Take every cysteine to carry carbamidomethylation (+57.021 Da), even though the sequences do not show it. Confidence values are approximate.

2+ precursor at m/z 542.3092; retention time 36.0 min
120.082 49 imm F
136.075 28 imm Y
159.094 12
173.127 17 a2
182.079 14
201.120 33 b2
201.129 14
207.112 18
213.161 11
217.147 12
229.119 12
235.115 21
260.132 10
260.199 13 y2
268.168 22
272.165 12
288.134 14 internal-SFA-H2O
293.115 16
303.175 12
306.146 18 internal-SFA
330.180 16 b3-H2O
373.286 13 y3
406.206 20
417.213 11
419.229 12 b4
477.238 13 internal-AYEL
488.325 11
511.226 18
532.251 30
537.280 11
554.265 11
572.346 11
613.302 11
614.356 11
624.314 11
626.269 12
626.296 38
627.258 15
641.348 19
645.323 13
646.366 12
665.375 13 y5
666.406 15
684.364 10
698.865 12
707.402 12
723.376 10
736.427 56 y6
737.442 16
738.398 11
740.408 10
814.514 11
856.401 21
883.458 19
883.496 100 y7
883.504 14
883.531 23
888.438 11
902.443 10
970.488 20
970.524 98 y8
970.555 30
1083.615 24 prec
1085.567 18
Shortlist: {"ISFAYELIK": "99%"}
PTMs: none; Explained intensity: 42%; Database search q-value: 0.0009; Observed mass: 1082.604 Da; Residues the ladder does not order: Y5-E6, I8-K9

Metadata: The sample under study is from Schistosoma haematobium. Sample details: strain: Egyptian strain. Protease: trypsin. Mass spectrometer used: TripleTOF 5600.